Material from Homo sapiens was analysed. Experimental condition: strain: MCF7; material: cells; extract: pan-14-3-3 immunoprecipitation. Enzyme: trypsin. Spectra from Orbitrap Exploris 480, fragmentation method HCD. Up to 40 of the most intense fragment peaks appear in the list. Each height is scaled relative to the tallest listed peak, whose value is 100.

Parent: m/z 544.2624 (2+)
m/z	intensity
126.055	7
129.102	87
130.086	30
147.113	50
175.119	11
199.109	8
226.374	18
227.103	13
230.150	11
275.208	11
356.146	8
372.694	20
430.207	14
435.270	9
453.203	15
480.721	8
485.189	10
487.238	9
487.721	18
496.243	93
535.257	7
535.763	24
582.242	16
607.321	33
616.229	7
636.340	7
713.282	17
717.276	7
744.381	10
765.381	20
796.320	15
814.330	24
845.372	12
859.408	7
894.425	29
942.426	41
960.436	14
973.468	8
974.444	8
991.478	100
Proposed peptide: LDDHGDFIR - 0.99
Formula: C47H70N14O16 | Calculated mass: 1086.5094 Da | Mass error: +0.8 ppm | Matched intensity: 16% | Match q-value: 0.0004 | Taxon: Homo sapiens | Neutral mass: 1086.510 Da | Peptide ends: one end was not made by the enzyme
Fragment annotation:
126.055	7	?
129.102	87	?
130.086	30	?
147.113	50	?
175.119	11	y_1
199.109	8	?
226.374	18	?
227.103	13	?
230.150	11	?
275.208	11	?
356.146	8	?
372.694	20	y_6^2
430.207	14	y_7^2
435.270	9	y_3
453.203	15	?
480.721	8	?
485.189	10	?
487.238	9	?
487.721	18	y_8^2
496.243	93	?
535.257	7	prec-H2O^2
535.763	24	?
582.242	16	?
607.321	33	y_5
616.229	7	?
636.340	7	?
713.282	17	?
717.276	7	?
744.381	10	y_6
765.381	20	?
796.320	15	?
814.330	24	?
845.372	12	?
859.408	7	y_7
894.425	29	?
942.426	41	?
960.436	14	?
973.468	8	?
974.444	8	y_8
991.478	100	?